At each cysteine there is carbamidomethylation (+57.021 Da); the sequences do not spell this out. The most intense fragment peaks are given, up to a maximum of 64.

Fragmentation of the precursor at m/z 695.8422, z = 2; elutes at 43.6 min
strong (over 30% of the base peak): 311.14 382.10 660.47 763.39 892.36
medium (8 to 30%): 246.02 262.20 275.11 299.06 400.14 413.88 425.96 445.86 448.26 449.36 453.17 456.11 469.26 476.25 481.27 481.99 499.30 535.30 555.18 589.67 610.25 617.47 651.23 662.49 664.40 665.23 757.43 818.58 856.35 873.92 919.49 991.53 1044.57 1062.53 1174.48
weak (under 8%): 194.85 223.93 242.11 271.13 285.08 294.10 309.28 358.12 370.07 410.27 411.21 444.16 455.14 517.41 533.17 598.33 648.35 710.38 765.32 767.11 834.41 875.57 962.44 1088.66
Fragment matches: 892.36: y8, 763.39: y7, 382.10: b4-H2O or y7++, 311.14: b3-H2O, 1062.53: y10, 664.40: y6, 535.30: y5, 856.35: b8, 991.53: y9, 610.25: b6-H2O, 1044.57: b10 or y10-H2O, 400.14: b4, 448.26: y4, 481.27: b5-H2O, 499.30: b5, 710.38: b7-NH3, 517.41: y5-H2O
Plausible peptides: {"EAQAVEVESTEAK": "near certain"}
Modifications: none
Molecular formula: C57H95N15O25
Theoretical neutral mass: 1389.6624 Da
Precursor mass error: +5.4 ppm
Explained intensity: 45%
Bond coverage: 7 of 12
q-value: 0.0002

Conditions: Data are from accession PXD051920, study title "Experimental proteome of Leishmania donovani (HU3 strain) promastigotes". Origin (species): Leishmania donovani. Experimental condition: strain: HU3; material: promastigote cells; time: mid-logarithmic growth phase; medium: RPMI with 10% fetal bovine serum and hemin. The protease here was trypsin. Acquisition was done on LTQ Orbitrap Velos. Expect fragment mass errors of up to 0.5 m/z.